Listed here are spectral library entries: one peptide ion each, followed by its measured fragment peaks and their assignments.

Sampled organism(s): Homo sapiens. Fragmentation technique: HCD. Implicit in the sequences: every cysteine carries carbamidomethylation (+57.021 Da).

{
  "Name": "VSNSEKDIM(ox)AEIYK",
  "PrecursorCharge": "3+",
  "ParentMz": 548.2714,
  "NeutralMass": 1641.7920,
  "peakList": [[498.23, 100], [129.10, 63, "y1-18"], [770.35, 57], [772.37, 44, "y13^2"], [147.11, 41, "y1"], [159.11, 40, "a2"], [898.41, 39], [136.08, 36, "immonium Y"], [310.18, 33, "y2"], [120.08, 30], [226.12, 30], [175.12, 28], [110.07, 25], [130.09, 25, "y1-17"], [489.72, 23], [187.11, 22, "b2"], [169.13, 20], [740.37, 20, "y13-64^2"], [489.23, 19], [820.41, 19], [518.27, 18], [187.14, 16], [728.85, 16, "y12^2"], [101.07, 16], [669.30, 15], [246.12, 14], [671.83, 14, "y11^2"], [440.70, 14], [998.49, 14, "y8"], [201.12, 13], [554.28, 13], [202.08, 12], [763.86, 12, "y13-17^2"], [623.34, 12, "y5"], [199.18, 12], [197.13, 12], [706.37, 12, "y6-64"], [696.86, 11, "y12-64^2"], [995.46, 11], [390.21, 10], [732.41, 10], [115.09, 10], [274.19, 10], [102.06, 9, "immonium E"], [222.09, 9], [423.26, 8, "y3"], [934.49, 8, "y8-64"], [186.03, 8], [777.37, 8], [274.12, 7], [198.12, 7], [292.17, 7, "y2-18"], [215.14, 7], [715.31, 7], [631.35, 7], [159.09, 7], [498.70, 7], [881.39, 7], [563.79, 7, "y9^2"], [786.35, 7], [442.19, 6], [171.11, 6], [130.07, 6], [763.36, 6, "y13-18^2"]]
}
Certainty: confident

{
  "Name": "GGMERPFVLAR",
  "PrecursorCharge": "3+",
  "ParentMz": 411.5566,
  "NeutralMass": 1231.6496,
  "peakList": [[120.08, 100, "immonium F"], [494.29, 80, "y8^2"], [187.14, 47], [607.31, 44], [559.81, 35, "y9^2"], [175.12, 35, "y1"], [359.24, 34, "y3"], [104.05, 28, "immonium M"], [702.43, 25, "y6"], [429.77, 23, "y7^2"], [110.07, 20], [136.08, 20], [113.07, 19], [129.10, 17], [187.11, 16], [458.31, 14, "y4"], [494.23, 13], [246.16, 13, "y2"], [141.10, 11], [485.29, 10, "y8-18^2"], [215.14, 10], [147.11, 10], [102.06, 10, "immonium E"], [269.12, 9], [275.13, 9], [745.45, 9], [591.36, 8], [115.05, 8, "b2"], [159.09, 8], [478.28, 7], [130.09, 7], [101.07, 7], [272.17, 7], [605.38, 7, "y5"], [158.09, 6, "y1-17"], [103.05, 6], [286.15, 6, "int(ER)"], [437.23, 6], [428.74, 6], [204.08, 6], [324.15, 6], [161.07, 5], [417.19, 5, "int(MER)"], [747.36, 5, "a7"], [314.14, 5], [775.35, 5, "b7"], [229.13, 5, "y2-17"], [217.10, 5], [428.25, 5], [112.09, 5, "immonium R-17"], [363.18, 5], [421.26, 5, "y7-17^2"], [632.36, 5], [661.31, 4], [351.72, 4, "y6^2"], [130.05, 4], [544.30, 4], [245.13, 4, "int(PF)"], [215.10, 4], [609.30, 4], [504.27, 4], [136.04, 4], [130.07, 4], [226.12, 4]]
}
Certainty: confident

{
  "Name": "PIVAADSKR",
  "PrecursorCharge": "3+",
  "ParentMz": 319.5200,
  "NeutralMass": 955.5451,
  "peakList": [[647.35, 100, "y6"], [183.15, 74, "a2"], [195.63, 69, "y3^2"], [129.10, 62], [576.31, 50, "y5"], [175.12, 47, "y1"], [390.25, 43, "y3"], [505.27, 33, "y4"], [185.16, 33, "int(IV-28)"], [227.10, 32], [260.20, 31], [147.11, 30], [211.14, 30, "b2"], [199.11, 24], [324.18, 22, "y6^2"], [303.21, 21, "y2"], [130.09, 19], [171.11, 19, "int(VA)"], [349.18, 18], [143.12, 17, "int(VA-28)"], [310.21, 17, "b3"], [201.12, 16], [375.22, 15], [373.71, 15, "y7^2"], [240.13, 15], [213.16, 15, "int(IV)"], [746.42, 14, "y7"], [381.25, 14, "b4"], [326.17, 12], [301.13, 11], [186.62, 11, "y3-18^2"], [582.29, 9], [301.06, 6], [183.11, 5], [503.32, 5], [297.06, 5], [471.26, 5], [178.11, 5], [288.66, 4, "y5^2"], [600.30, 4], [391.72, 4, "b8^2"], [211.11, 4], [236.00, 4], [253.14, 4, "y4^2"], [473.26, 4], [183.16, 4], [357.18, 4, "int(VAAD)"], [374.22, 4], [430.25, 4, "y8^2"], [314.18, 4], [217.99, 4], [139.09, 4], [631.39, 4], [621.13, 3], [567.31, 3, "b6"], [143.60, 3, "y2-17^2"], [294.52, 3], [228.14, 3], [216.14, 3, "int(SK)"], [343.20, 3], [629.34, 3, "y6-18"], [158.09, 3, "y1-17"], [983.13, 3], [226.12, 3]]
}
Certainty: fairly confident

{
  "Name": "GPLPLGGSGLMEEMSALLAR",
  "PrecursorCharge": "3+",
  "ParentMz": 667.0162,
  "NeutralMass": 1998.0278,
  "peakList": [[630.39, 100, "y6"], [761.43, 54, "y7"], [120.08, 47], [104.05, 45, "immonium M"], [543.36, 43, "y5"], [472.32, 42, "y4"], [155.08, 36, "b2"], [359.24, 34, "y3"], [890.48, 31, "y8"], [359.03, 30], [175.12, 28, "y1"], [1019.52, 24, "y9"], [102.06, 24, "immonium E"], [849.48, 23, "b10"], [246.16, 22, "y2"], [268.17, 21, "b3"], [615.40, 18], [650.30, 17], [201.12, 16], [441.24, 15], [448.34, 15], [1238.61, 14, "b13"], [147.11, 14], [1109.57, 14, "b12"], [136.08, 13], [980.52, 13, "b11"], [579.38, 12], [597.39, 12], [261.09, 11, "int(ME)"], [430.33, 11], [183.15, 11], [129.10, 11], [259.09, 11, "int(EE)"], [736.40, 10, "b9"], [965.55, 10], [478.30, 10, "b5"], [127.09, 10, "a2"], [1150.56, 10, "y10"], [643.36, 10], [582.32, 10], [831.47, 10, "b10-18"], [1220.60, 9, "b13-18"], [184.07, 9], [926.47, 9], [412.32, 9], [243.12, 9], [842.41, 9], [173.13, 8], [233.16, 8], [669.31, 8], [561.37, 8], [1073.54, 8], [637.39, 8], [185.17, 7], [686.33, 7], [556.25, 7], [429.09, 7], [1001.51, 7, "y9-18"], [241.08, 7, "int(EE-18)"], [240.17, 7, "a3"], [872.47, 6, "y8-18"], [130.09, 6], [855.43, 6], [971.45, 6]]
}
Certainty: confident

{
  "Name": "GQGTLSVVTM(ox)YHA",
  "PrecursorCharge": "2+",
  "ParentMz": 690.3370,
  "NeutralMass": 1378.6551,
  "peakList": [[923.43, 100, "y8"], [737.32, 56, "y6"], [638.26, 39, "y5"], [1036.50, 38, "y9"], [186.09, 38, "b2"], [1194.58, 37, "y11"], [227.11, 32, "y2"], [1130.58, 27, "y11-64"], [836.40, 27, "y7"], [859.43, 26, "y8-64"], [934.41, 20], [499.75, 18], [673.33, 16, "y6-64"], [394.21, 16], [309.12, 16], [402.28, 16], [390.18, 15, "y3"], [772.40, 15, "y7-64"], [972.52, 15, "y9-64"], [422.21, 15], [254.15, 13], [537.21, 12, "y4"], [326.15, 12, "b4-18"], [344.16, 8, "b4"], [517.31, 8], [574.26, 7, "y5-64"], [243.11, 7, "b3"], [999.50, 7], [439.23, 7, "b5-18"], [905.43, 7, "y8-18"], [619.33, 7], [299.13, 6], [260.20, 6], [902.44, 6], [998.49, 6], [473.21, 6, "y4-64"], [719.32, 5, "y6-18"], [837.38, 5], [393.71, 5], [901.44, 5], [647.35, 5], [899.45, 5], [681.83, 5, "prec-17^2"], [834.38, 5], [327.13, 5, "b4-17"], [411.23, 5], [590.30, 5], [544.28, 5, "b6"], [912.21, 5], [1018.50, 4, "y9-18"], [1087.49, 4], [509.24, 4], [663.32, 4], [666.83, 4], [381.17, 4], [213.09, 4], [296.17, 4], [681.33, 4, "prec-18^2"], [832.72, 4], [727.33, 4], [697.33, 4], [412.22, 4], [437.79, 4], [725.66, 4]]
}
Certainty: confident

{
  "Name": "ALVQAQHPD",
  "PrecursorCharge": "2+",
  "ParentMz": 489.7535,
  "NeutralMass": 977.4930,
  "peakList": [[185.13, 100, "b2"], [157.13, 91, "a2"], [794.38, 72, "y7"], [368.16, 52, "y3"], [567.25, 52, "y5"], [695.31, 45, "y6"], [678.29, 37, "y6-17"], [136.08, 23], [337.16, 21, "int(AQH)"], [903.51, 21], [452.26, 21], [231.10, 19, "y2"], [546.79, 19], [564.28, 18], [611.32, 17], [228.13, 16, "int(VQ)"], [539.33, 14], [448.19, 14], [506.88, 13], [782.46, 13], [110.07, 11, "immonium H"], [339.16, 10, "y6-18^2"], [340.22, 9], [235.15, 9], [242.01, 9], [201.07, 9], [163.16, 8], [185.17, 8], [255.95, 8], [248.50, 8], [170.16, 8], [266.23, 7], [110.70, 6], [150.96, 6], [117.10, 6], [110.34, 5], [115.56, 5]]
}
Certainty: confident